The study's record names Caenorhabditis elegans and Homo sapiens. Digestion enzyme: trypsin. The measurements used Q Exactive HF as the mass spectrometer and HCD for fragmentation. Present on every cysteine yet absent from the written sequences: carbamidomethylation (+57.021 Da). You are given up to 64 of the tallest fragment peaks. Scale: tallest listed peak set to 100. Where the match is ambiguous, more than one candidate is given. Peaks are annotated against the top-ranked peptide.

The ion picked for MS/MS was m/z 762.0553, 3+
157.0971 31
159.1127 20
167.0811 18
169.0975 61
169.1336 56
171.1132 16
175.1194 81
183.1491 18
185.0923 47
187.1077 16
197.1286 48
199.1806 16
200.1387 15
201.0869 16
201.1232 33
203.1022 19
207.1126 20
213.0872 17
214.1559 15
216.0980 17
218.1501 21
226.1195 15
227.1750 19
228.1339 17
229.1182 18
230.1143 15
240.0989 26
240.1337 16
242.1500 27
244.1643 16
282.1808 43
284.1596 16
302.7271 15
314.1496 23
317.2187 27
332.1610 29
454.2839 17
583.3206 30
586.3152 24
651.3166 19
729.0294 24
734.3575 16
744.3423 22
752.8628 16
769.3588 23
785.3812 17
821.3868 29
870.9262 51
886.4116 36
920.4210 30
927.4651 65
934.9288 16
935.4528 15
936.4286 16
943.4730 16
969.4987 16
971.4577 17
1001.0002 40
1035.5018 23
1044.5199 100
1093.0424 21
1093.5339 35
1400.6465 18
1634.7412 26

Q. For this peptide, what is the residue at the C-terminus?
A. Lysine [K].

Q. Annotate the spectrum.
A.
159.1127 y3^2
169.1336 a2
197.1286 b2
200.1387 y2-H2O
201.1232 y2-NH3
218.1501 y2
284.1596 b3
314.1496 int(PSF-H2O)
317.2187 y3
332.1610 int(PSF)
583.3206 y5
729.0294 y19^3
785.3812 y7
821.3868 y14^2
870.9262 y15^2
927.4651 y16^2
1001.0002 y17^2
1035.5018 y18-H2O^2
1044.5199 y18^2
1093.0424 y19^2

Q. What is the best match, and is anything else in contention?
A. VPSFLVIRDDEEVSDEHVAK (99%)